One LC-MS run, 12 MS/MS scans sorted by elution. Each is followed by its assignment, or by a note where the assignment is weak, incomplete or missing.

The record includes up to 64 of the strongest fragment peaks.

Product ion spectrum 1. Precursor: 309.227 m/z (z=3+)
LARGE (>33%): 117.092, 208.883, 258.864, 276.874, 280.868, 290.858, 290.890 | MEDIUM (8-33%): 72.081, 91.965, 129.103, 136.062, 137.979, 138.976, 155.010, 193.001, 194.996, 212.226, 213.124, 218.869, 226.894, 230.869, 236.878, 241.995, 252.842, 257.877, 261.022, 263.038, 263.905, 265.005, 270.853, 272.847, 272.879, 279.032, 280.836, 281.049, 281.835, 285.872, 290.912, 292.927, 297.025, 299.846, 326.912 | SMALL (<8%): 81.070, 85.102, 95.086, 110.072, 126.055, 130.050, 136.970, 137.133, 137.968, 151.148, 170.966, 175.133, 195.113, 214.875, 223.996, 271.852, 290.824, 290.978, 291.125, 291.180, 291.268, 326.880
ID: none found

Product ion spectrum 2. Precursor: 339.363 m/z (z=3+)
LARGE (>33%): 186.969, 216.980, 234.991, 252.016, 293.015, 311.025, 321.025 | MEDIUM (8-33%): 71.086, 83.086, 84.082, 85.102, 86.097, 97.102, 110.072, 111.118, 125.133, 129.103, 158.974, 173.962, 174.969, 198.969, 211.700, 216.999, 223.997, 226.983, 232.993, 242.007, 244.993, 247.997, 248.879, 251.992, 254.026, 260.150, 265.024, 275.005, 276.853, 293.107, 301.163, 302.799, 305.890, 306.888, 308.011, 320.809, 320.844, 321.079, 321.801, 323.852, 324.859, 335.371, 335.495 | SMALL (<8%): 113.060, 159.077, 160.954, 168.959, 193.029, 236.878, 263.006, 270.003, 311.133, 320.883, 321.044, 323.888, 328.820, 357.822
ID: no peptide assigned

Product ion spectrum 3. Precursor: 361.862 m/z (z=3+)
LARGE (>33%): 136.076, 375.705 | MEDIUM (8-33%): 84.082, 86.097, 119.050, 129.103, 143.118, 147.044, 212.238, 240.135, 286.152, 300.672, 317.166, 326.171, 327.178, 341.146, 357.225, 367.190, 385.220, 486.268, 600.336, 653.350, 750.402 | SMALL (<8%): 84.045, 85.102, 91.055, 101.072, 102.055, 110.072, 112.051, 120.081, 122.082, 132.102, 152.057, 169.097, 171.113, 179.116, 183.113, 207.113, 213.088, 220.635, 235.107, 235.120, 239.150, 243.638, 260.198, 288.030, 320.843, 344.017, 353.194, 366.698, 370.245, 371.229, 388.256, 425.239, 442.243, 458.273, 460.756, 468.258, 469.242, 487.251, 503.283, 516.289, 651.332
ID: YAVPHRNQV - 0.95
Fragment matches:
84.045: immonium Q-NH3
101.072: immonium Q
110.072: immonium H
136.076: immonium Y
143.118: AV-CO internal
171.113: AV internal
207.113: a2
235.107: b2
235.120: PH internal
327.178: y5(2+)
367.190: y6-NH3(2+)
375.705: y6(2+)
425.239: y7(2+)
460.756: y8(2+)
516.289: y4
653.350: y5
750.402: y6

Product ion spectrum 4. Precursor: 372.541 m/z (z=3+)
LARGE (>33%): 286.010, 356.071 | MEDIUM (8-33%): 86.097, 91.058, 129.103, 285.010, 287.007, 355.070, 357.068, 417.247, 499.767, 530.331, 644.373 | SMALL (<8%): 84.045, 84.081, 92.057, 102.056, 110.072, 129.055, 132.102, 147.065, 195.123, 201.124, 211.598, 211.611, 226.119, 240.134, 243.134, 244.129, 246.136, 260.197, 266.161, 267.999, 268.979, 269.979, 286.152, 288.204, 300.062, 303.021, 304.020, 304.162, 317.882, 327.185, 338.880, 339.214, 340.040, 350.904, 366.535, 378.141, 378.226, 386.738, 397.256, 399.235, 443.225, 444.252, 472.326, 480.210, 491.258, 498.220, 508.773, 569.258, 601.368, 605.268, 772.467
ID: unknown

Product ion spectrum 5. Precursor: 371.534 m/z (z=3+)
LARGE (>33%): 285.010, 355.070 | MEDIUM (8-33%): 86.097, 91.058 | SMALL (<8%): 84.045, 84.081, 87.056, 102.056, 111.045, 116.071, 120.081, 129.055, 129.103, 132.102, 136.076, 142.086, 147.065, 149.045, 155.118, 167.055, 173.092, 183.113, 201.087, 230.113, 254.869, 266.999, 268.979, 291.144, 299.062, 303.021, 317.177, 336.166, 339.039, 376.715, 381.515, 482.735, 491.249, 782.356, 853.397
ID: KAYNRFSNL - 0.60
Fragment matches:
84.081: immonium K-NH3
86.097: immonium L/I
87.056: immonium N
120.081: immonium F
132.102: y1
136.076: immonium Y
183.113: b2-NH3
317.177: b5(2+)
482.735: b8-NH3(2+)
491.249: b8(2+)

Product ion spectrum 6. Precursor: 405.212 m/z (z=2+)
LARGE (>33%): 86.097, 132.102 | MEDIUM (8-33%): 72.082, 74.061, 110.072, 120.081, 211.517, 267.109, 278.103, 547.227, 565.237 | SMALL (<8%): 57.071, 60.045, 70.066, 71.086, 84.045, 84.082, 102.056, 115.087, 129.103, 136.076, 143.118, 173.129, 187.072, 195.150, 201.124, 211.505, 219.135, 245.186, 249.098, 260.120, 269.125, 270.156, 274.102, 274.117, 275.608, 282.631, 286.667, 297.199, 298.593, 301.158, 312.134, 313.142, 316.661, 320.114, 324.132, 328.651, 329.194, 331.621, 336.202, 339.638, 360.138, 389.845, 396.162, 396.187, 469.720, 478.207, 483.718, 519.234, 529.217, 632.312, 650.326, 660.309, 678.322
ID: HEGPGSLL - 0.75
Fragment matches:
60.045: immonium S
70.066: immonium P
84.045: immonium E-H2O
86.097: immonium L/I
102.056: immonium E
110.072: immonium H
132.102: y1
173.129: SL-CO internal
187.072: EG internal
201.124: SL internal
245.186: y2
249.098: b2-H2O
267.109: b2
274.117: b6-H2O(2+)
324.132: b3
478.207: b5
547.227: b6-H2O
565.237: b6
650.326: a7
660.309: b7-H2O
678.322: b7

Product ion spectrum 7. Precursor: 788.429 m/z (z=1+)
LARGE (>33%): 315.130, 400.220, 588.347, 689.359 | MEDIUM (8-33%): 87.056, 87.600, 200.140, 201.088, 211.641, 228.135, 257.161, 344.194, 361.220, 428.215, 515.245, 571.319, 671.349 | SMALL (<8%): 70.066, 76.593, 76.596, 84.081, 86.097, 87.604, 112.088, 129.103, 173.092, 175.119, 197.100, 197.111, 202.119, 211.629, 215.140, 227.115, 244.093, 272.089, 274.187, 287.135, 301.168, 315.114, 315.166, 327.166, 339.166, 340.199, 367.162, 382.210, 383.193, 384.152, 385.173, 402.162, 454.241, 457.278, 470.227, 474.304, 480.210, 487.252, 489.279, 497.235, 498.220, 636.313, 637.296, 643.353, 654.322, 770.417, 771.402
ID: AENISRV - 0.90
Fragment matches:
86.097: immonium L/I
87.056: immonium N
112.088: immonium R-NH3
173.092: a2
200.140: NI-CO internal
201.088: b2
228.135: NI internal
244.093: EN internal
274.187: y2
287.135: a3
315.130: b3
315.166: NIS internal
361.220: y3
400.220: a4
428.215: b4
457.278: y4-NH3
474.304: y4
487.252: a5
497.235: b5-H2O
498.220: b5-NH3
515.245: b5
571.319: y5-NH3
588.347: y5
643.353: a6
654.322: b6-NH3
671.349: b6
770.417: parent-H2O
771.402: parent-NH3

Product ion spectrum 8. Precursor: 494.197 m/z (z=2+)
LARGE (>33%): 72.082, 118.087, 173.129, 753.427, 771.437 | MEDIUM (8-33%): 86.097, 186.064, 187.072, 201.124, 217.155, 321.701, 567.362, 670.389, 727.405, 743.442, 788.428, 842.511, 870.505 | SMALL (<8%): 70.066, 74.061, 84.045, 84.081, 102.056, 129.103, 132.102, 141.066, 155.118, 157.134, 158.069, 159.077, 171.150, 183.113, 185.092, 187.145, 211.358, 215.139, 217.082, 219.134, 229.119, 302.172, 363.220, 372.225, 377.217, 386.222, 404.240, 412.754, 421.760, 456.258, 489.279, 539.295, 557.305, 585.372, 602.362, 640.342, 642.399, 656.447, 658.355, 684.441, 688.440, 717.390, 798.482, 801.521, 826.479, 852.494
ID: unknown

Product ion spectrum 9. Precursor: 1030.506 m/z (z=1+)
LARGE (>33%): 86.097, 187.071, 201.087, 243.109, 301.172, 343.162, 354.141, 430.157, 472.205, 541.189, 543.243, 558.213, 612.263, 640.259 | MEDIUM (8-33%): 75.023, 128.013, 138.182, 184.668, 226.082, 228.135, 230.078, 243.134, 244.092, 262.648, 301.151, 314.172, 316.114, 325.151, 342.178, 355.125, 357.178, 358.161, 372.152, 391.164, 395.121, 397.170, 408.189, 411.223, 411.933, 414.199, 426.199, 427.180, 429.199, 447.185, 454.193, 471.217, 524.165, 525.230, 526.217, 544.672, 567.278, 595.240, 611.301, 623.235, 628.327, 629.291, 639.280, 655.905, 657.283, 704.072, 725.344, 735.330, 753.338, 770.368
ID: GEENQVLEL - 0.95
Fragment matches:
86.097: immonium L/I
187.071: b2
243.134: y2-H2O
316.114: b3
342.178: NQV internal
354.141: ENQ-H2O internal
372.152: ENQ internal
430.157: b4
471.217: ENQV internal
541.189: b5-NH3
558.213: b5
629.291: a6
640.259: b6-NH3
657.283: b6
753.338: b7-NH3
770.368: b7

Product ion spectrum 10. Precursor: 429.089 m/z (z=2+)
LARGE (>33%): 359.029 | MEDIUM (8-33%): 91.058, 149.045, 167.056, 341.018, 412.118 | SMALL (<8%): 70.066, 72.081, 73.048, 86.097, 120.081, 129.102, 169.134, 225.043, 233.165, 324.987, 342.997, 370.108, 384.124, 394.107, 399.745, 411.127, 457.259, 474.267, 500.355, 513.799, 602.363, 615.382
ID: not identified

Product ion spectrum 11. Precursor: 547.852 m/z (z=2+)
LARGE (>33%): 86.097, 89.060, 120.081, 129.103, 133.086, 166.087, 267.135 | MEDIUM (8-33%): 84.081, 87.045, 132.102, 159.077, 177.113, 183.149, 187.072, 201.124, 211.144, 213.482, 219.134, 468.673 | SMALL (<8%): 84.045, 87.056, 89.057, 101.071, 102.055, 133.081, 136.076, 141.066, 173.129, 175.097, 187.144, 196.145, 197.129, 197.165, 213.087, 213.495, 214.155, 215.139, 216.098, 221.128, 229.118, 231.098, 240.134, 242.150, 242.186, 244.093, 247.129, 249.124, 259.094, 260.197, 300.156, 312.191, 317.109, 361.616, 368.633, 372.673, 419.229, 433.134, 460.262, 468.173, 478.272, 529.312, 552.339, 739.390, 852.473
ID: not identified

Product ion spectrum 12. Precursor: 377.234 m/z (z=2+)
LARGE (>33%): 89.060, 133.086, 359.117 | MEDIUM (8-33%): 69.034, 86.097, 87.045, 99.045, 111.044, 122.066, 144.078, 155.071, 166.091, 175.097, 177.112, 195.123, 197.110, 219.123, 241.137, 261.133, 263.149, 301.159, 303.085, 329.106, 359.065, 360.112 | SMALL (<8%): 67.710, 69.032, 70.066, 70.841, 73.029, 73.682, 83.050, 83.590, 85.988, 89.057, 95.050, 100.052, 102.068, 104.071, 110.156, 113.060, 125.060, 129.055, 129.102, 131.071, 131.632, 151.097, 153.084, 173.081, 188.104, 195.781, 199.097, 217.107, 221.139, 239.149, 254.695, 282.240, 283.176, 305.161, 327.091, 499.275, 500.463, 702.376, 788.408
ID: none found

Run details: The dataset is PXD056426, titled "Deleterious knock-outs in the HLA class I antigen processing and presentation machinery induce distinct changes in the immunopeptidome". The analysed material came from Homo sapiens. HLA-I complexes immunoprecipitated with cross-linked W6/32 antibody from 10^8 cells, C18 desalting, iRT spike-in; Easy-nLC 1200 with 450 mm C18 column, 120 min gradient, Q Exactive HF-X, DDA Top20 and DIA. Conditions of this sample: strain: HAP1; material: cultured cells; extract: HLA class I immunopeptides (W6/32 immunoprecipitation). A protease was not used on the sample before the peptides were measured. How were the ions fragmented? By HCD.